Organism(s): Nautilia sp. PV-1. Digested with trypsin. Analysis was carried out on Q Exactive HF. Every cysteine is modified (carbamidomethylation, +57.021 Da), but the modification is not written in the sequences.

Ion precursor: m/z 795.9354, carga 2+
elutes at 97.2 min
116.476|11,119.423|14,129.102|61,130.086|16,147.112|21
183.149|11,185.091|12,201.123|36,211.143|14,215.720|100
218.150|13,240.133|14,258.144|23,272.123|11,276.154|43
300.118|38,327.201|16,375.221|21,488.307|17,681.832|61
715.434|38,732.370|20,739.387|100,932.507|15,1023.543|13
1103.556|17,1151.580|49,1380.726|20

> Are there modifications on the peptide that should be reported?
No reportable modification.

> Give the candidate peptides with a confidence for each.
IPTKEEYLEIVEK
ID confidence: 99%

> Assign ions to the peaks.
129.102 → y(1)-H2O
130.086 → y(1)-NH3
147.112 → y(1)
183.149 → a(2)
211.143 → b(2)
258.144 → y(2)-H2O
276.154 → y(2)
327.201 → internal PTK
375.221 → y(3)
488.307 → y(4)
739.387 → y(12)++
1103.556 → b(9)
1151.580 → y(9)
1380.726 → y(11)

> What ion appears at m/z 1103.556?
The identity of the m/z 1103.556 peak is b(9): the first 9 residues (IPTKEEYLE), charge 1+.

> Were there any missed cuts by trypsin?
1 (after K4).